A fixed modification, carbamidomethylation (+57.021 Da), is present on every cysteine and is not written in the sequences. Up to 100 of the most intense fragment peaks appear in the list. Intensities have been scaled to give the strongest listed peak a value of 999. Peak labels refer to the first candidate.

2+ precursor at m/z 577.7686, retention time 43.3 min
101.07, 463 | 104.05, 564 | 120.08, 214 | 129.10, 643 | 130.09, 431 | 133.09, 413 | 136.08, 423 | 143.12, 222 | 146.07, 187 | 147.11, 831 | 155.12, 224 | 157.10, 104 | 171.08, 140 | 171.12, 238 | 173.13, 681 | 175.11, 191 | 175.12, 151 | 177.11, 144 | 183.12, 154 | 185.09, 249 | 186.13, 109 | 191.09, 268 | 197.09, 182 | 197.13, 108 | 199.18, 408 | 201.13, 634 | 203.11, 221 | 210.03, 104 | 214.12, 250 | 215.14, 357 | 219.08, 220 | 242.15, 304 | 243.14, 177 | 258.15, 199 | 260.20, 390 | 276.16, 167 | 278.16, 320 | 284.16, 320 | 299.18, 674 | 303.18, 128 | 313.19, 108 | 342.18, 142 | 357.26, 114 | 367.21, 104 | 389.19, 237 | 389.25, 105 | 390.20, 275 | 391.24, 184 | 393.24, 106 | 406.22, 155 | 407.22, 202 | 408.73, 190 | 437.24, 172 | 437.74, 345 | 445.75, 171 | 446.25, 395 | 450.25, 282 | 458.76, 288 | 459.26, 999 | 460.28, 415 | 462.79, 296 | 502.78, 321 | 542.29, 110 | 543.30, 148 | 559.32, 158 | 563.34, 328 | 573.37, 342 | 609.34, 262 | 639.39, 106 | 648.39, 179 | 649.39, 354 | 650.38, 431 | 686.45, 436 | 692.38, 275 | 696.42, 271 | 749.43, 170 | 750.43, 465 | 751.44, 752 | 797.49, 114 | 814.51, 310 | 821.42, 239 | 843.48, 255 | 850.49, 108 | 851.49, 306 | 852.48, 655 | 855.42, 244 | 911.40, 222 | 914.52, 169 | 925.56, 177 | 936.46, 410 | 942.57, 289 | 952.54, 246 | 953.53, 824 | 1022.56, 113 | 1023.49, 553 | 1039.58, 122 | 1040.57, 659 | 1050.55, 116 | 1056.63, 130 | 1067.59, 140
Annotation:
- 101.07: imm. Q
- 104.05: imm. M
- 120.08: imm. F
- 175.12: y1
- 191.09: a2
- 219.08: b2
- 303.18: y2
- 450.25: y3
- 563.34: y4
- 692.38: y5
- 821.42: y6
- 936.46: y7
- 1023.49: y8
Possible identities:
* MSDEELFQR (90%)
PTMs: none; Formula: C48H75N13O18S; Precursor error: +13.2 ppm; Matched intensity: 14%; Source protein: Cation-transporting P-type ATPase (RAK27_14715, A0AAW9K805); Species: Carnobacterium maltaromaticum; Neutral mass: 1153.523 Da
Another precursor seems to contribute: VNQQLLAIEK (2+, m/z 578.35): y1 147.11, b2 214.12, y2 276.16, b3 342.18, y3 389.25, y4 460.28, y5 573.37, y6 686.45, b6 696.42, y7 814.51, y8 942.57, y9 1056.63

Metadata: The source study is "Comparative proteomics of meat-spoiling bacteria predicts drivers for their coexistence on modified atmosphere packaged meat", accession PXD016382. Sample details: material: bacterial cells; medium: meat simulation medium; time: exponential growth phase. Digestion: trypsin. The peptide ions were fragmented by HCD; the mass spectrometer was Q Exactive HF-X.